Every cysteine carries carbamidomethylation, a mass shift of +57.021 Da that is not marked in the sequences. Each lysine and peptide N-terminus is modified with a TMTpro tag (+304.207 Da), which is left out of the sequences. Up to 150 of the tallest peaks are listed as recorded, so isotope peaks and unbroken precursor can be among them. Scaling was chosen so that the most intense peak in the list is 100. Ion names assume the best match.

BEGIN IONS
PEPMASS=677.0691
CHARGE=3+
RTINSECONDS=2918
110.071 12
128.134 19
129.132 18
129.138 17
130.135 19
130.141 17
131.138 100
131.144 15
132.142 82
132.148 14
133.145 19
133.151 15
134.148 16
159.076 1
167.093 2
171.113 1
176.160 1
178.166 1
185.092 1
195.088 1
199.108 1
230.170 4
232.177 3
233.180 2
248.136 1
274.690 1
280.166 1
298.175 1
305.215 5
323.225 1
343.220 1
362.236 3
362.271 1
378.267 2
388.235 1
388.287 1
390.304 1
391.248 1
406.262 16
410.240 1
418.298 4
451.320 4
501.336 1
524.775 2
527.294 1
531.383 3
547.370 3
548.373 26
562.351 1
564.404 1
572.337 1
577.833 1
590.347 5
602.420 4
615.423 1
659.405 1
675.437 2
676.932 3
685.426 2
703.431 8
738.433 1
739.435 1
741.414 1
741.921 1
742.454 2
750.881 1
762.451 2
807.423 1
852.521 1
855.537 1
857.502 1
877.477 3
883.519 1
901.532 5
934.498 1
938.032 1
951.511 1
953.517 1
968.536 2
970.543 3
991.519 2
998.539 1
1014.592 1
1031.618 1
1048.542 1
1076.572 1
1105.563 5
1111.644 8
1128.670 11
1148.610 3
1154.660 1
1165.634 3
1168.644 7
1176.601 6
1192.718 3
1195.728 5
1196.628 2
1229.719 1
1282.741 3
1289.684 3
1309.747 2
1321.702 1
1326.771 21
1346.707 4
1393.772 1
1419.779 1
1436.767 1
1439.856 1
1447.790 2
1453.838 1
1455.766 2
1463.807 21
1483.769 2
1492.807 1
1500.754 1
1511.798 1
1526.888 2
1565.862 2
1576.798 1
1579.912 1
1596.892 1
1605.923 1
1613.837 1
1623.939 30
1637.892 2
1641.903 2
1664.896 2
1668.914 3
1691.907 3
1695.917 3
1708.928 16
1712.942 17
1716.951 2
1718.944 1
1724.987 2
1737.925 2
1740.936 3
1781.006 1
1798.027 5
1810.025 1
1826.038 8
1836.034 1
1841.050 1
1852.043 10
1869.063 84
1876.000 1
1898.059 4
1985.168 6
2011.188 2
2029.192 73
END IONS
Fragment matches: 451.32 y1, 548.37 y2, 274.69 y2^2, 1031.62 y6, 1128.67 y7, 1229.72 y8, 1326.77 y9, 1439.86 y10, 1526.89 y11, 1623.94 y12, 406.26 b1, 590.35 b3, 703.43 b4, 901.53 b6, 741.41 b11^2, 659.41 y3-H2O, 1014.59 y6-NH3, 1111.64 y7-NH3, 1309.75 y9-NH3, 1605.92 y12-H2O, 572.34 b3-H2O, 685.43 b4-H2O, 883.52 b6-H2O, 1463.81 b11-H2O, 378.27 a1, 562.35 a3, 675.44 a4, 2029.19 precursor, 280.17 internal PSL-H2O, 298.18 internal PSL, 305.22 whole tag, 128.13 reporter, 129.13 reporter, 129.14 reporter, 130.14 reporter, 130.14 reporter, 131.14 reporter, 131.14 reporter, 132.14 reporter, 132.15 reporter, 133.15 reporter, 133.15 reporter, 134.15 reporter, 741.92 b11^2 iso1
First choice: TPSLPTPPTREPK (prob. 99%)
Elemental formula: C79[13C]14H155N19[15N]4O26
Share of listed intensity explained: 65%
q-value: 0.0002
Probable second peptide in the scan: IIACDGGGGALGHPK (3+), giving 531.38 b2, 602.42 b3, 742.45 y4, 762.45 b4, 855.54 y5, 877.48 b5, 934.50 b6, 991.52 b7, 1048.54 b8, 1105.56 b9, 1154.66 y10, 1176.60 b10, 1289.68 b11, 1346.71 b12, 1483.77 b13, 1500.75 y13, 1613.84 y14

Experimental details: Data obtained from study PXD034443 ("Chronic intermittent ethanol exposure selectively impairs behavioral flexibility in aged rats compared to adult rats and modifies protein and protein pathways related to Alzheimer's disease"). Material from Rattus norvegicus was analysed. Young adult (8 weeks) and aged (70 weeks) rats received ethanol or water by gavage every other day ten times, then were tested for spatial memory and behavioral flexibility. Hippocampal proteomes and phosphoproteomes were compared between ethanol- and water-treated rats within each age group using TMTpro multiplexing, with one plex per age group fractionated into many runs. Conditions of this sample: material: hippocampus; time: aged (70 weeks old at start); tmt mix: ethanol gavage and water gavage rats; fraction: 8. Digest: trypsin. The experiment used Q Exactive HF as its mass spectrometer.